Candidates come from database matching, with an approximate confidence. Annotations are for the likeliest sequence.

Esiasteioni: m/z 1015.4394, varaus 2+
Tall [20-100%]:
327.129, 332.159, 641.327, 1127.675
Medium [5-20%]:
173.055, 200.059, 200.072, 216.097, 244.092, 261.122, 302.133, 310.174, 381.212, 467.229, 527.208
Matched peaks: 310.174 y2 +YK, 381.212 y3 +A, 641.327 y5 +PY, 173.055 b2 +DG, 244.092 b3 +A, 327.129 b4-H2O, 527.208 b6-H2O, 216.097 a3, 261.122 PY internal, 302.133 ATE internal, 332.159 PYA internal
First choice: DGATEAWDDSQNVPYAYK (probable, 90%)
Mods: none | Monoisotopic mass: 2028.8701 Da | Error: -2.9 ppm | Explained intensity: 81% | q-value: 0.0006 | Protein match: Acidic mammalian chitinase (CHIA, Q95M17) | Protein positions: 312-329 | Precursor neutral mass: 2028.864 Da

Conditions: The sample derives from Bos taurus. Sample details: strain: TBL20 (BL20 infected with Theileria annulata Hissar); material: extracellular vesicles from culture supernatant; treatment: Theileria annulata infection; time: 12 hours conditioning; medium: RPMI with 20% EV-depleted fetal calf serum; extract: ultracentrifugation EV pellet, tryptic digest. Enzyme used for proteolysis: trypsin. The experiment used Q Exactive as its mass spectrometer.